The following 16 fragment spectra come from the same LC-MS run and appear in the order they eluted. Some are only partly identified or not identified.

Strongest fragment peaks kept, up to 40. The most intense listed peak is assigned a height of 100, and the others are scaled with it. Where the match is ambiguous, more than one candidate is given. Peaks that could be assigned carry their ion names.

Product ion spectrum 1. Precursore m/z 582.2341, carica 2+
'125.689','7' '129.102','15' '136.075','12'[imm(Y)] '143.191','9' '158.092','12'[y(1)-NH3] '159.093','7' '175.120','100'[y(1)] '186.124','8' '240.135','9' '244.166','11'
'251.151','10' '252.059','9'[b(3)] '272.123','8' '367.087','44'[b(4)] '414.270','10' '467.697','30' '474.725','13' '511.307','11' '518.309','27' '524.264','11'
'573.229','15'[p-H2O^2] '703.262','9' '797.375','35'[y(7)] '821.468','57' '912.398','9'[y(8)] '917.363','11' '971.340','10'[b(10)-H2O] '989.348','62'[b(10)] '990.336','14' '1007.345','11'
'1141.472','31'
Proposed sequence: GGDDVYSGTDR with a sodium ion in place of a proton (+21.982 Da); the site is not settled
How sure: outside chance

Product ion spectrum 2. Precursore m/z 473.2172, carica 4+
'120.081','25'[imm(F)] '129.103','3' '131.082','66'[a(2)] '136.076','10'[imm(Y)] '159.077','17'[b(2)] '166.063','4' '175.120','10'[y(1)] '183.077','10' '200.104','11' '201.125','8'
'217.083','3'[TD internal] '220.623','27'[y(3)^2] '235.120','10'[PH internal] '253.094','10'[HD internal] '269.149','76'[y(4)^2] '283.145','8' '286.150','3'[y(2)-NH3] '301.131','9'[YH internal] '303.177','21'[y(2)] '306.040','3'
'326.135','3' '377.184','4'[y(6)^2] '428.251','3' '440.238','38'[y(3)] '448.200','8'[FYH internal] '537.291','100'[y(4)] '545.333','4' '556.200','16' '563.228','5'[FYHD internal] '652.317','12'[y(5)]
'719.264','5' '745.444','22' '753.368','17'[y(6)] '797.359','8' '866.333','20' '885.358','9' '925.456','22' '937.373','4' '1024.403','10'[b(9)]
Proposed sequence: SAFYHDSTDITDPHQR
How sure: secure
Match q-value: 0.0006

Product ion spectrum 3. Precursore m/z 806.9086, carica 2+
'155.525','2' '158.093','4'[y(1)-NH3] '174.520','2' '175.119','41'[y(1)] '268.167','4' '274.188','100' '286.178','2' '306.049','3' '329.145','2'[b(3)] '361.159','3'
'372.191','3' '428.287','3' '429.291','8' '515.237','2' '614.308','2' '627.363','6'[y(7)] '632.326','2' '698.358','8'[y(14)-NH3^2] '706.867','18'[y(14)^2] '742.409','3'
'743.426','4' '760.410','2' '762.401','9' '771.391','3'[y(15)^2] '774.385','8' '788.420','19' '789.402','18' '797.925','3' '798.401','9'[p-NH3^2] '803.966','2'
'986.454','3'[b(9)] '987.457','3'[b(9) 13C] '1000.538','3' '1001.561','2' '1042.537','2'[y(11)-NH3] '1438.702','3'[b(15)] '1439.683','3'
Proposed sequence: AEQPQPAIEAPAAAAR plus a sodium ion in place of a proton (+21.982 Da), site not determined
How sure: outside chance

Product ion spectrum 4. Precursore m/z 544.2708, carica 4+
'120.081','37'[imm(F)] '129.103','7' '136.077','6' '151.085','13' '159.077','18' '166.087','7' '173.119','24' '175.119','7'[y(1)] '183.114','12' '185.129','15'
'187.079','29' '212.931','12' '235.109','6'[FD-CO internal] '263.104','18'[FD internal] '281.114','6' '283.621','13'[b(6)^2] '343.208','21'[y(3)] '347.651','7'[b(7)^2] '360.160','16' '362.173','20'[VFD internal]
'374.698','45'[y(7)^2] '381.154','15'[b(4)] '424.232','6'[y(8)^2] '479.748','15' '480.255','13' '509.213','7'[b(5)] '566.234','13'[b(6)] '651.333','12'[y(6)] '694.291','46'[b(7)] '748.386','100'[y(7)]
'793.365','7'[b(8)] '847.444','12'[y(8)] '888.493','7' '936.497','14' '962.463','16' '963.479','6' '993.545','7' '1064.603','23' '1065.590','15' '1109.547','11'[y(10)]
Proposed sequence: HGADQGQVTAVFDVPGNHPAR picked at isotope +1
How sure: secure
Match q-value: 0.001

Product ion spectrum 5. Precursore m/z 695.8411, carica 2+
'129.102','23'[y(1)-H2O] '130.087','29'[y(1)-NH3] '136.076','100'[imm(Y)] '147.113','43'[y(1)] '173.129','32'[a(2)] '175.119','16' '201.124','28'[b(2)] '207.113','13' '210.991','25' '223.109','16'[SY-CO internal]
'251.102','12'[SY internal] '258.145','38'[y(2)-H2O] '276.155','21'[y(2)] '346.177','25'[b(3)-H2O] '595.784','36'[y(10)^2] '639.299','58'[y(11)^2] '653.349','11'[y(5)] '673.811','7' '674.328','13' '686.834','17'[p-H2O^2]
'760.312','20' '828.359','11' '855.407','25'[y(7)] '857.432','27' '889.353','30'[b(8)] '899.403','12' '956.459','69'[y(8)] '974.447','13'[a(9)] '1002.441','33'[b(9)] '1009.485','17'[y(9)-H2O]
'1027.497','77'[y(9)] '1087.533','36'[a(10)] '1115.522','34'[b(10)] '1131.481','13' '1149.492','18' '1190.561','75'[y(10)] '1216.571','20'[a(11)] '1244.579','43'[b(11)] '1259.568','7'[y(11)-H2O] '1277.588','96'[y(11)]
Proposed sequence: ISYATSDELLEK plus a sodium ion in place of a proton (+21.982 Da), site not determined
How sure: probable

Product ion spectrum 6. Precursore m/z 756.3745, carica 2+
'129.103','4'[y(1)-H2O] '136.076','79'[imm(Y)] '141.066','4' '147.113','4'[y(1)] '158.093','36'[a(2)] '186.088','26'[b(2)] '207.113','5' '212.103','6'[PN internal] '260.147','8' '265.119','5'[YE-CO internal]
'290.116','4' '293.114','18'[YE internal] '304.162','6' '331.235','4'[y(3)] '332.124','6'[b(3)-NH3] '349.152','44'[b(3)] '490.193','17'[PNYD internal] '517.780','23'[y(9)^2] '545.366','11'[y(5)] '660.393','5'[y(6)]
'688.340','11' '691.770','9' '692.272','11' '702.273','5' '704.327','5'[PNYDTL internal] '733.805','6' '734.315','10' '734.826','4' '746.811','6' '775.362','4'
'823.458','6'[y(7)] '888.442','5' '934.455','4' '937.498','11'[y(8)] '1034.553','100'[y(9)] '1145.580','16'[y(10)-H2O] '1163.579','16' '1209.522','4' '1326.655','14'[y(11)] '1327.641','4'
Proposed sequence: NAYEPNYDTLALK
How sure: secure
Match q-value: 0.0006

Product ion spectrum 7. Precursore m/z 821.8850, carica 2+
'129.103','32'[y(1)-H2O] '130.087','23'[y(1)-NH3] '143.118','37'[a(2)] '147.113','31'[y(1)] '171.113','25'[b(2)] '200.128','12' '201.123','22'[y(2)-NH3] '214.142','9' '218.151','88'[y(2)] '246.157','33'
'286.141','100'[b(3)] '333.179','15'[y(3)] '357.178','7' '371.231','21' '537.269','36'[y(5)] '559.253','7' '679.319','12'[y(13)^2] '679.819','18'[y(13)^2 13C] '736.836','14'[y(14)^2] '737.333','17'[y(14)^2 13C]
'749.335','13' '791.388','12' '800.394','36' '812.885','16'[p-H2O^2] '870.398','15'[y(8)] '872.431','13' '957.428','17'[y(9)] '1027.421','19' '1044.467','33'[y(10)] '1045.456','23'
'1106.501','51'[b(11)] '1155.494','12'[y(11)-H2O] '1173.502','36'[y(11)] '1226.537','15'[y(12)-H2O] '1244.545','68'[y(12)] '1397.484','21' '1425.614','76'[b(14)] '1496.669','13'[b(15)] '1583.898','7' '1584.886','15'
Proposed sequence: GLDIAESSPVDGFDAK and a sodium ion in place of a proton (+21.982 Da), position not fixed by the fragments
How sure: probable

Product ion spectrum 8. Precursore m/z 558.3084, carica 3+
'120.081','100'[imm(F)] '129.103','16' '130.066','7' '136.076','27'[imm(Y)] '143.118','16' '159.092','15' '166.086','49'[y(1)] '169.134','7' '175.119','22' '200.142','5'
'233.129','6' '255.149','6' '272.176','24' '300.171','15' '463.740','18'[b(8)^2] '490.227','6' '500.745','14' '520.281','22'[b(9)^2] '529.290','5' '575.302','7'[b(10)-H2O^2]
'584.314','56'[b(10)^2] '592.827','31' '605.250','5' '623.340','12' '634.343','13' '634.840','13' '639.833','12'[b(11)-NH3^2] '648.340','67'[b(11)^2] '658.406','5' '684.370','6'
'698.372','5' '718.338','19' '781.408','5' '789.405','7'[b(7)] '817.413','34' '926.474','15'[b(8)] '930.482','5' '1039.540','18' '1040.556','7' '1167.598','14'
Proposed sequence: KPVATEYHLQQVIF
How sure: probable
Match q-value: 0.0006

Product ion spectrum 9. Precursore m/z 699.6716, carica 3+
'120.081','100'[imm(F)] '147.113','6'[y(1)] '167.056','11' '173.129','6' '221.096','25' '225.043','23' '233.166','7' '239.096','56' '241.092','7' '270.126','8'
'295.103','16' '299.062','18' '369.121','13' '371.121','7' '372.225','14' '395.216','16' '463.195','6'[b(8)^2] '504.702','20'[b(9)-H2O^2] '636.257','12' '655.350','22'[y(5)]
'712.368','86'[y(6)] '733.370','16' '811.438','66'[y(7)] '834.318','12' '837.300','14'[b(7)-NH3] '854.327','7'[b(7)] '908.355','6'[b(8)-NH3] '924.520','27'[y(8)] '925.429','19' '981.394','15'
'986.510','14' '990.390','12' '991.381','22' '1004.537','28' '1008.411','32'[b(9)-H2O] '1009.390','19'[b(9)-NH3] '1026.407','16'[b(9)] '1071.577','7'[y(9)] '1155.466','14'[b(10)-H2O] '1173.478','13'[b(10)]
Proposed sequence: QHEQSEDATFIVGPYTFK
How sure: probable
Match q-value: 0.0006

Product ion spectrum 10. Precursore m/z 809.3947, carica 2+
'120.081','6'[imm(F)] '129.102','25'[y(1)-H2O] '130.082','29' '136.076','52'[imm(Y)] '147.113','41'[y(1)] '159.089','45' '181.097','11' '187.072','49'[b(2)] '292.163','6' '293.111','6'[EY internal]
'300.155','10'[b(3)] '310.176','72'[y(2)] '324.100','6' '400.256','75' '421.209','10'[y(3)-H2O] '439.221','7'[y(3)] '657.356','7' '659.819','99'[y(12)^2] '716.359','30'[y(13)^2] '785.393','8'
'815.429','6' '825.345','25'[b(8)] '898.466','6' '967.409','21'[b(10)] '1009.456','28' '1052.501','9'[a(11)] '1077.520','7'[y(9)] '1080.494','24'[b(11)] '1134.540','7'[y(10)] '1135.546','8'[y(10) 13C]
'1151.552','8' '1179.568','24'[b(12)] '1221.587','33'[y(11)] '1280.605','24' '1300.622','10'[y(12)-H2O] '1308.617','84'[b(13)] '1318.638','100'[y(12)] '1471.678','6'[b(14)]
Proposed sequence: GELPSGFDAAIVEYK plus a sodium ion in place of a proton (+21.982 Da), site not determined
How sure: probable

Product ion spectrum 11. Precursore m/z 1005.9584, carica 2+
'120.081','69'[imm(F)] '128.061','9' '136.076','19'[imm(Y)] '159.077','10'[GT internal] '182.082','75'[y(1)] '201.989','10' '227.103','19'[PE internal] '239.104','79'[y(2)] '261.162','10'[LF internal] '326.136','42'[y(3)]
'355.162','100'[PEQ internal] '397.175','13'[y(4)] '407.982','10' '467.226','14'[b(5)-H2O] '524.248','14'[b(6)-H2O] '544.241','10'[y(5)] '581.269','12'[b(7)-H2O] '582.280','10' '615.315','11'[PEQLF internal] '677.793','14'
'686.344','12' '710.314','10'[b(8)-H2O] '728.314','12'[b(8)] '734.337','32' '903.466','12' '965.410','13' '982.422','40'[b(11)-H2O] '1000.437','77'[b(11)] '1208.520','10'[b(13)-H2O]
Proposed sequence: ELGGQGGEGTNPEQLFASGY
How sure: probable
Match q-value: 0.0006

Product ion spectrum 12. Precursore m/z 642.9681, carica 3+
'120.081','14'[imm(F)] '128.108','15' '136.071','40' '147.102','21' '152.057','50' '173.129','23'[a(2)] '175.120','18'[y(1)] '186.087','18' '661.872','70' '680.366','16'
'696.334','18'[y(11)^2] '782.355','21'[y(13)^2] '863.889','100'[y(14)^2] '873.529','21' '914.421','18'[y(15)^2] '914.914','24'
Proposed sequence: VTYGDVFLQAEQEYSR with a sodium ion in place of a proton (+21.982 Da) (unlocalised)
How sure: uncertain

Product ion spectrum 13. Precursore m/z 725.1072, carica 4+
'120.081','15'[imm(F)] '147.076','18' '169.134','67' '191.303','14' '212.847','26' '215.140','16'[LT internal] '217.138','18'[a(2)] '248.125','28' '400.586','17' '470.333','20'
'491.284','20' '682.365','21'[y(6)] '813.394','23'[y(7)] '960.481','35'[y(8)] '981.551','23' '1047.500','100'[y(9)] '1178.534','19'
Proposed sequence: LMDDALTPHEEAVLSNISFMEAVHAR picked at isotope +1
How sure: uncertain

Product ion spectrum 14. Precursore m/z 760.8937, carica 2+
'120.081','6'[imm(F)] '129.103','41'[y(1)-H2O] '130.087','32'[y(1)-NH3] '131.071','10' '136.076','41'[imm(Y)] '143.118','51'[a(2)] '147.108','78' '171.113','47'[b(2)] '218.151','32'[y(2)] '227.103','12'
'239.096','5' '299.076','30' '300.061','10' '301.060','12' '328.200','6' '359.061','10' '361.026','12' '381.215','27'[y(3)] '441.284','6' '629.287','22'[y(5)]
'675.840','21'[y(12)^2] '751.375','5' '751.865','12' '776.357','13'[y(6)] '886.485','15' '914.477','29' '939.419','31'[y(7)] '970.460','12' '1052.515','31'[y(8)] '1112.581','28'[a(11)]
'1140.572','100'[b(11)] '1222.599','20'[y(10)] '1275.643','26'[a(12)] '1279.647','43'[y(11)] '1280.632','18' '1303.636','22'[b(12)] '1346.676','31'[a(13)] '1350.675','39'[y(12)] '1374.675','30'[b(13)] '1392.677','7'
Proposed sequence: GLAGGLLYFPEYAK + a sodium ion in place of a proton (+21.982 Da) (site open)
How sure: probable

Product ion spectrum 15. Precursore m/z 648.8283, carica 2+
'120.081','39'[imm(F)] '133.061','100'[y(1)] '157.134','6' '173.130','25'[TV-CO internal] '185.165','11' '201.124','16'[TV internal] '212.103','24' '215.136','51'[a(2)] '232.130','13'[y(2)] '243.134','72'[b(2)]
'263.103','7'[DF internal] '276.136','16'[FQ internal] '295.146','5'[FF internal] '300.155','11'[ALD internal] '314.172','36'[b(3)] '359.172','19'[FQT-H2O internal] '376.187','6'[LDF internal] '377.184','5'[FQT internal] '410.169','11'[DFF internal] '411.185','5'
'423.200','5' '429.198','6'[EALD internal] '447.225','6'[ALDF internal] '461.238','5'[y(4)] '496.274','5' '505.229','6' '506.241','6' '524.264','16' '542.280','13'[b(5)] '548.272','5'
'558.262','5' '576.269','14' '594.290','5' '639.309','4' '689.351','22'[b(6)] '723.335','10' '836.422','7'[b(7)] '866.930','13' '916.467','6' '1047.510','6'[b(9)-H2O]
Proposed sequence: LEALDFFQTVN
How sure: secure
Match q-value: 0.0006

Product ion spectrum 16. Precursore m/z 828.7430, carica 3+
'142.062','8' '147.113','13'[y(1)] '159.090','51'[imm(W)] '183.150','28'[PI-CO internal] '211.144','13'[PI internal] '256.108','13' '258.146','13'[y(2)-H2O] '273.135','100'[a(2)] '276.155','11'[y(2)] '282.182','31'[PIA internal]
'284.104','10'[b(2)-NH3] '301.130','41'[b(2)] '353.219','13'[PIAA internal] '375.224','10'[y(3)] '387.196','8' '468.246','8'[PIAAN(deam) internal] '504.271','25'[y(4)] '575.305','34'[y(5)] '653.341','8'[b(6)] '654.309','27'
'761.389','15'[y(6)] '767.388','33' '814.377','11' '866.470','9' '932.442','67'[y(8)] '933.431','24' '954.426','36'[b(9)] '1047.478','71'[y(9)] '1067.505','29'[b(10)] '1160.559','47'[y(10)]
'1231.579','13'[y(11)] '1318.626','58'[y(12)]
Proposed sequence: NWPIAAN(deam)GELVSALDGNWAEVEK
How sure: probable

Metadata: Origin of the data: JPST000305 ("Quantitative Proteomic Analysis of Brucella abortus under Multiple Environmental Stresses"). The material is from Brucella abortus. Protease for the digest: trypsin. The mass spectrometer used for acquisition was Q Exactive.